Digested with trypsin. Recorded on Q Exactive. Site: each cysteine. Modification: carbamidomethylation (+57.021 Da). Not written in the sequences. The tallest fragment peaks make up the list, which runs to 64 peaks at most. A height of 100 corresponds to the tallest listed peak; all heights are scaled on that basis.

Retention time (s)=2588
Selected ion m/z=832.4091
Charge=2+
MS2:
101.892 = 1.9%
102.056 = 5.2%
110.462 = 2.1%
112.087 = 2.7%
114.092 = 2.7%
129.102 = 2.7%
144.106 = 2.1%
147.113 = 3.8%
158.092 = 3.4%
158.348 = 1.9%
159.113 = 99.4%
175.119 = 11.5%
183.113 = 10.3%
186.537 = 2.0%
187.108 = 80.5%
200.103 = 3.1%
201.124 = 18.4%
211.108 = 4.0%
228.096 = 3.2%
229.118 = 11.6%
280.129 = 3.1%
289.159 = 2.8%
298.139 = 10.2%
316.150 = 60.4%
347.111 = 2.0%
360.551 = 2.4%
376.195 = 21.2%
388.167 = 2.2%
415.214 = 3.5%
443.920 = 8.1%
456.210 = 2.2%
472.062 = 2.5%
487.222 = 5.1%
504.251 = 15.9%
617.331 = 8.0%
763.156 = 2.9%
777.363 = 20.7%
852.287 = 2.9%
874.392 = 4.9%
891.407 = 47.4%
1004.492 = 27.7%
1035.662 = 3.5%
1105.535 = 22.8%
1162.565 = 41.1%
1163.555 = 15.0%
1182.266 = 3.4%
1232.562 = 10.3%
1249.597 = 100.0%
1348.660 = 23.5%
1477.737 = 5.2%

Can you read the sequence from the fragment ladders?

Converting the precursor at m/z 832.4091 (2+) to neutral mass gives 1662.804 Da.

y ladder (C-terminus first), start = water + proton (19.018):
y1 175.119: +156.101 = R
y2 289.159: +114.040 = N
y3 376.195: +87.036 = S
y4 504.251: +128.056 = Q
y5 617.331: +113.080 = L/I
y6 777.363: +160.032 = C(+57.02)
y7 891.407: +114.044 = N
y8 1004.492: +113.085 = L/I
y9 1105.535: +101.043 = T
y10 1162.565: +57.030 = G
y11 1249.597: +87.032 = S
y12 1348.660: +99.063 = V
MH+ exceeds the last y ion by 315.15, corresponding to an open gap

b ladder from the N-terminus, baseline proton = 1.007:
b2 187.108: +186.101 = a gap that may be S + V (this step gives no order)
b3 316.150: +129.042 = E
b4 415.214: +99.064 = V

Putting the steps together: {186.101}EVSGTLNCLQSNR. This is not a full sequence. Mass does not tell L from I, so L stands for either.

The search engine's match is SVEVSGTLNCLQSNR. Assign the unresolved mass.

- SV: calculated 186.100, observed 186.101
The peptide's calculated mass is 1662.800 Da.

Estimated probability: 0.99
Ions assigned:
immonium E 102.056
immonium R-NH3 112.087
y1-NH3 158.092
a2 159.113
y1 175.119
b2 187.108
internal-VE-CO 201.124
internal-VE-H2O 211.108
internal-VE 229.118
y2 289.159
b3-H2O 298.139
b3 316.150
y3 376.195
internal-LNC 388.167
b4 415.214
y4-NH3 487.222
y4 504.251
y5 617.331
y6 777.363
y7-NH3 874.392
y7 891.407
y8 1004.492
y9 1105.535
y10 1162.565
y11-NH3 1232.562
y11 1249.597
y12 1348.660